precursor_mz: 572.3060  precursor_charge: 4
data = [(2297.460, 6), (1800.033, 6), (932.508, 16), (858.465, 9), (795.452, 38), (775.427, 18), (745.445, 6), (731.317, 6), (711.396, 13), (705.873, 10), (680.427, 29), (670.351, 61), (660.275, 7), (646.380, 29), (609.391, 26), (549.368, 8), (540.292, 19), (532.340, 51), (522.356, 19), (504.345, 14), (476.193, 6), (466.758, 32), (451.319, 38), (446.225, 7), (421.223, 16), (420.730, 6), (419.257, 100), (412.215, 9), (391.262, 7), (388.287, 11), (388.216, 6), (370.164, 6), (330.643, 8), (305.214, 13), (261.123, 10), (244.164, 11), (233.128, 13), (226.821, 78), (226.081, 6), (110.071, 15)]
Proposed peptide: [+304.2071]-NINETAPYFHDASAK[+304.2071]
Estimated probability: 0.99
Lower-ranked matches: nothing close
Modified residues: a TMTpro tag on the N-terminus and a TMTpro tag on K15
Monoisotopic mass: 2285.1937 Da
Intensity explained: 74%
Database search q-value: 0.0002
From protein: CcpA protein (ccpA, Q6MPF1)
Residues: 290-304
Measured neutral mass: 2285.195 Da
Order not shown by the fragments: P7-Y8
Matched peaks: 451.319 (y1), 522.356 (y2), 609.391 (y3), 680.427 (y4), 795.452 (y5), 932.508 (y6), 466.758 (y6++), 540.292 (y7++), 670.351 (y9++), 705.873 (y10++), 419.257 (b1), 532.340 (b2), 646.380 (b3), 775.427 (b4), 858.465 (b5-H2O), 391.262 (a1), 504.345 (a2), 233.128 (int(PY-CO)), 261.123 (int(PY)), 660.275 (int(PYFHD)), 731.317 (int(PYFHDA)), 110.071 (imm H), 305.214 (tag ion)

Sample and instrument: Origin (species): Bdellovibrio bacteriovorus HD100. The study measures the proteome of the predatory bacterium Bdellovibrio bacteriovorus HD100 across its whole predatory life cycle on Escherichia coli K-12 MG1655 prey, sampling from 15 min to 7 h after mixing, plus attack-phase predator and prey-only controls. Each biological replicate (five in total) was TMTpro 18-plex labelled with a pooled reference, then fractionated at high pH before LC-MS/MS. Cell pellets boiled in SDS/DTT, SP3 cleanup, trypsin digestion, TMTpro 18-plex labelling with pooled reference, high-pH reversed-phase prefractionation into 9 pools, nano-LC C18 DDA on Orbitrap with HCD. Experimental condition: strain: HD100 and K-12 MG1655; material: cell pellet; genotype: wild type; medium: Ca/HEPES buffer. Digestion enzyme: trypsin. The instrument used was Orbitrap Fusion Lumos.